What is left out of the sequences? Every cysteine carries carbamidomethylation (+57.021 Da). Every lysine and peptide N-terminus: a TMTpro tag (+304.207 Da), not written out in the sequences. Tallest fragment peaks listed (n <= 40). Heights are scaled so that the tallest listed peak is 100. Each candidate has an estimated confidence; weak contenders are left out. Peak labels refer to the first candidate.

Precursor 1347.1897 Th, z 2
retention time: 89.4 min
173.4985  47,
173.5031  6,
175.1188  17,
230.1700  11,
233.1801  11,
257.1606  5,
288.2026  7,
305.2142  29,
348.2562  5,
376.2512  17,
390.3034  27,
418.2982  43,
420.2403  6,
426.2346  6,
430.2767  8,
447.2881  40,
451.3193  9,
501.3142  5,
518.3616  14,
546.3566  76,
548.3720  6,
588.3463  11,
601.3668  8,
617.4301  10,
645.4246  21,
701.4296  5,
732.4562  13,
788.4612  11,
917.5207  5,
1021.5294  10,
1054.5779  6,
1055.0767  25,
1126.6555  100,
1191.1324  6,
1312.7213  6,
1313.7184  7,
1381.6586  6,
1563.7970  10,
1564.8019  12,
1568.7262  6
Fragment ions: [(175.12, "y1"), (257.16, "y2-NH3"), (305.21, "intact tag"), (390.30, "a1"), (418.30, "b1"), (426.23, "PLQS internal"), (430.28, "y4"), (501.31, "y5"), (518.36, "a2"), (546.36, "b2"), (588.35, "y6"), (617.43, "a3"), (645.42, "b3"), (701.43, "y7"), (732.46, "b4"), (788.46, "y8"), (1021.53, "b6"), (1126.66, "y11"), (1312.72, "y13"), (1313.72, "y13 M+1"), (1381.66, "b10")]
Proposed sequence: LQVSCEASSDADPLQSLSAGVVR
Match probability: 99%
Not ruled out: none close
Formula: C106[13C]7H190N30[15N]2O41S | Monoisotopic mass: 2692.3662 Da | Precursor error: -0.5 ppm | Intensity explained: 64% | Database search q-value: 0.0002 | From protein: RCG20739, isoform CRA_b (Gon7, A6JEL5) | Protein positions: 17-39 | Organism: Rattus norvegicus | Measured neutral mass: 2692.365 Da | Order not fixed by the main ion series: C5-E6, A7-D10, A11-D12, P13-Q15, G20-V22

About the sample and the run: The material is from Rattus norvegicus. Conditions of this sample: material: whole brain. Protein digestion was performed with trypsin. Instrument: Orbitrap Fusion (fragmentation by HCD).